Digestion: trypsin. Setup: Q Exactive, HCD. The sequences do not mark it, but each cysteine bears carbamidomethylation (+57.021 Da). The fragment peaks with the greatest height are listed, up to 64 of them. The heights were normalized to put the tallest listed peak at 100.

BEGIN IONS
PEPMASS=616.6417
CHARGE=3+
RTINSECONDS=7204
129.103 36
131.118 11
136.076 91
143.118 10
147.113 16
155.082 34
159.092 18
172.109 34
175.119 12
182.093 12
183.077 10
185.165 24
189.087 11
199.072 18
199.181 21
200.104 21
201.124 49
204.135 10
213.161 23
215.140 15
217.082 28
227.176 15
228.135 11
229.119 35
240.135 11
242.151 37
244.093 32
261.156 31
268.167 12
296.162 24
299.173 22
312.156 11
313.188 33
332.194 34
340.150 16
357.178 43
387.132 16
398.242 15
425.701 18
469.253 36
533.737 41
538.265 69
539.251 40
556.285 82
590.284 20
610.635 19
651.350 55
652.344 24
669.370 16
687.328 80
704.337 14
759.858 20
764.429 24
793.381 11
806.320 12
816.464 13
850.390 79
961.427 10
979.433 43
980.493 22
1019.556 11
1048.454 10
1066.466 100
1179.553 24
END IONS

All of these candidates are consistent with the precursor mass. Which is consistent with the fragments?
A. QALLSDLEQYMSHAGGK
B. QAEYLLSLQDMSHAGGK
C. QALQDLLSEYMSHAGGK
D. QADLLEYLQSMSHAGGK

QALQDLLSEYMSHAGGK, labeled C.

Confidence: near certain
Assignments:
ion	m/z
y1	147.11
y2	204.14
y3	261.16
y4	332.19
y5	469.25
y6	556.29
y7	687.33
y8	850.39
y8^2	425.70
y9	979.43
y10	1066.47
y10^2	533.74
y11	1179.55
y11^2	590.28
y13^2	704.34
b2	200.10
b3	313.19
y1-H2O	129.10
y9-H2O	961.43
y10-H2O	1048.45
y14-NH3^2	759.86
b2-H2O	182.09
b2-NH3	183.08
b3-NH3	296.16
b5-H2O	538.27
b5-NH3	539.25
b6-H2O	651.35
b7-H2O	764.43
a2	172.11
precursor-H2O^3	610.64
internal SE-CO	189.09
internal SE-H2O	199.07
internal LL-CO	199.18
internal LS	201.12
internal SE	217.08
internal LL	227.18
internal DL	229.12
internal LQ	242.15
internal QD	244.09
internal LQD	357.18
imm Y	136.08